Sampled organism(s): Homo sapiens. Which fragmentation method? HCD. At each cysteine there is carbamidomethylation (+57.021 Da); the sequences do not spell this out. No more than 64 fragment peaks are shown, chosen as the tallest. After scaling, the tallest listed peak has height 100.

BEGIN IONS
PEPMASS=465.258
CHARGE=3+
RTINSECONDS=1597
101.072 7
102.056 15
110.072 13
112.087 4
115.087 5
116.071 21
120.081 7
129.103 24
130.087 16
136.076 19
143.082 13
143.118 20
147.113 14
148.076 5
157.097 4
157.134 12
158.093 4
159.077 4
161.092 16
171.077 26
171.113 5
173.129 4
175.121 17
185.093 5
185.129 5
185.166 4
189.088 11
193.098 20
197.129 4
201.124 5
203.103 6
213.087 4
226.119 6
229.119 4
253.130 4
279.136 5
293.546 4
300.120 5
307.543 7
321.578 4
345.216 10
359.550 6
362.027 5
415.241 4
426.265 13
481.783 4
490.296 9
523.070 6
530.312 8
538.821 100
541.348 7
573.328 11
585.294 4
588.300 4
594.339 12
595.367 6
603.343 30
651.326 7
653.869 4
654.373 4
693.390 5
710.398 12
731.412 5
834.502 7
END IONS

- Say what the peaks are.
  * 101.07 = Q immonium
* 102.06 = E immonium
* 112.09 = R-NH3 immonium
* 143.12 = LG-CO internal
* 158.09 = y1-NH3
* 161.09 = a2
* 171.08 = b2-H2O
* 171.11 = LG internal
* 175.12 = y1
* 189.09 = b2
* 197.13 = PV internal
* 226.12 = PQ internal
* 300.12 = b3-H2O
* 359.55 = y10+++
* 426.27 = y8++
* 481.78 = y9-NH3++
* 490.30 = y9++
* 530.31 = y10-NH3++
* 538.82 = y10++
* 541.35 = y5
* 594.34 = y11-H2O++
* 603.34 = y11++
* 653.87 = y12++
* 654.37 = y12++ isotope
* 834.50 = y8-NH3

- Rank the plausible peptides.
  1. STEPQGPRPVLGR (very strong, 99%)